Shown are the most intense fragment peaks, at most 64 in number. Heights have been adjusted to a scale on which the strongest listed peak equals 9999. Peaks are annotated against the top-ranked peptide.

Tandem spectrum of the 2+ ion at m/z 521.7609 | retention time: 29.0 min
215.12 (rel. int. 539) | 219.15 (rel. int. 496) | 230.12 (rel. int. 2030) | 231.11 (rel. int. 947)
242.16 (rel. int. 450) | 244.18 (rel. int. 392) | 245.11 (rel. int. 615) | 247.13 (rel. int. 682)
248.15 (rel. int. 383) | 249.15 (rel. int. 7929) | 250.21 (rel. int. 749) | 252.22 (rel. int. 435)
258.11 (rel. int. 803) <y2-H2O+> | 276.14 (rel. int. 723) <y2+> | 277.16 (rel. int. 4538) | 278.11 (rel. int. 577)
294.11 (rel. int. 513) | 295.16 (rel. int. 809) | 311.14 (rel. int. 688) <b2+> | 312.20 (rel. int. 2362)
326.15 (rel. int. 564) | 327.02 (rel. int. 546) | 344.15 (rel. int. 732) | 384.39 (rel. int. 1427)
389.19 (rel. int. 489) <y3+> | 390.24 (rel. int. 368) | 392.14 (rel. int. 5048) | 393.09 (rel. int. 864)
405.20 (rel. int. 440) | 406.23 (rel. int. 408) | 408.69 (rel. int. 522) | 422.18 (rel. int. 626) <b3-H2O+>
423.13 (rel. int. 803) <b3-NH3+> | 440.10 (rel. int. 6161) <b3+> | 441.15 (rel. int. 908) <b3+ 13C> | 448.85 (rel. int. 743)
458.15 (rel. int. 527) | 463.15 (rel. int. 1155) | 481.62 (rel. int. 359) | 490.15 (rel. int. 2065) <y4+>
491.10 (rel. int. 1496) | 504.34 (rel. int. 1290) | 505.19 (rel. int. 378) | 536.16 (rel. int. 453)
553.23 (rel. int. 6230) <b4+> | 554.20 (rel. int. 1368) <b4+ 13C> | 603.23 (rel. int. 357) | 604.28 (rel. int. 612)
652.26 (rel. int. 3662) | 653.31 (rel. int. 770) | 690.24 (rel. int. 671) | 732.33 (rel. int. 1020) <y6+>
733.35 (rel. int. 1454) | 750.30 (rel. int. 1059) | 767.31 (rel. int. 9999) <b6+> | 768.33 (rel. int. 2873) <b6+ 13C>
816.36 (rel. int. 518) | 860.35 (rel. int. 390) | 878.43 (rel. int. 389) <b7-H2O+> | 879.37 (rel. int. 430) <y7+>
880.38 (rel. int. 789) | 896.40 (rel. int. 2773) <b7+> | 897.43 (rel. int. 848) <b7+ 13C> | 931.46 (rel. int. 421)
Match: YM[+15.9949]ELTIEK
Reliability: almost certain, 99%
Modified residues: oxidation on M2
Molecular formula: C46H75N9O16S
Matched intensity: 43%
Cleavages seen: 7 of 7
Source protein: Phosphoribosylformylglycinamidine synthase subunit PurS (purS, P12049)
Residues: 42-49
Protein's organism: Bacillus subtilis
Neutral mass: 1041.507 Da

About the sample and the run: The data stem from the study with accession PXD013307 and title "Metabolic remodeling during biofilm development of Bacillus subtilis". Organism(s): Bacillus subtilis subsp. subtilis NCIB 3610 = ATCC 6051 = DSM 10. Conditions of this sample: strain: NCIB 3610; material: pellicle biofilm cells; time: 32 h. Protease for the digest: trypsin. Fragmentation technique: HCD. Fragment masses are of low resolution, good to about 0.5 m/z.